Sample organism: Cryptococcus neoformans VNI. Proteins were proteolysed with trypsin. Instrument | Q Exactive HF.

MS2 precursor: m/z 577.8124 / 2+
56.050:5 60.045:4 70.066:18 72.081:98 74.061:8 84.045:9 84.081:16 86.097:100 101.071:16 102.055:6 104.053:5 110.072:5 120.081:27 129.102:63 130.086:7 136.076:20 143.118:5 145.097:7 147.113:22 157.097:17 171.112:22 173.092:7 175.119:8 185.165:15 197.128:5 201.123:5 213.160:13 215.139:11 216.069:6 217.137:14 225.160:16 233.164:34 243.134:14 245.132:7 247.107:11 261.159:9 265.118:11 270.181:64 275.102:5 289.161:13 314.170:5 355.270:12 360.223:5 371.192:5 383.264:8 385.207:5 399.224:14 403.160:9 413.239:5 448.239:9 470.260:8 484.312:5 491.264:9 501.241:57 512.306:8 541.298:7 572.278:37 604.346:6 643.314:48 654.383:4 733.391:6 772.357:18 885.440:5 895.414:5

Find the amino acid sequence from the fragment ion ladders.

The 2+ precursor ion, m/z 577.8124, has neutral mass 1153.610 Da.

y ladder as read from the C-terminus, with water plus a proton (19.018) as the base:
y1 175.119: +156.101 = R
y? 289.161: +114.042 = a mass that would fit N, or G + G
y? 501.241: +212.080 = a gap, perhaps D + P
y? 572.278: +71.037 = A
y? 643.314: +71.036 = A
y? 772.357: +129.043 = E
y? 885.440: +113.083 = L/I
End of the y ladder to MH+: 269.18 = a gap, perhaps L/I + R

b series, N-terminal end first, starting from the mass of a proton (1.007):
b2 171.112: +170.105 = a gap, perhaps A + V, or G + L/I
b3 270.181: +99.069 = V
b4 383.264: +113.083 = L/I
b5 512.306: +129.042 = E
b7 654.383: +142.077 = a mass that would fit A + A

That gives <170.105>VLEAA<212.080><114.042>R; these steps do not settle the rest. I and L are not distinguished.

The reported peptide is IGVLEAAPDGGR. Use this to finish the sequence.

- IG: calculated 170.106, observed 170.105
- PD: calculated 212.080, observed 212.080
- GG: calculated 114.043, observed 114.042
The whole peptide comes to 1153.609 Da, against 1153.610 measured.

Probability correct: 99%
Fragment matches:
| m/z | ion |
|---|---|
| 70.066 | Imm-P |
| 72.081 | Imm-V |
| 84.045 | Imm-E-H2O |
| 86.097 | Imm-L/I |
| 102.055 | Imm-E |
| 129.102 | internal-GV-CO |
| 143.118 | a2 |
| 157.097 | internal-GV |
| 171.112 | b2 |
| 175.119 | y1 |
| 185.165 | internal-VL-CO |
| 213.160 | internal-VL |
| 215.139 | internal-LE-CO |
| 243.134 | internal-LE |
| 270.181 | b3 |
| 289.161 | y3 |
| 314.170 | internal-LEA |
| 355.270 | a4 |
| 383.264 | b4 |
| 385.207 | internal-LEAA |
| 399.224 | internal-GVLE |
| 413.239 | internal-VLEA |
| 484.312 | a5 |
| 501.241 | y5 |
| 512.306 | b5 |
| 572.278 | y6 |
| 643.314 | y7 |
| 654.383 | b7 |
| 772.357 | y8 |
| 885.440 | y9 |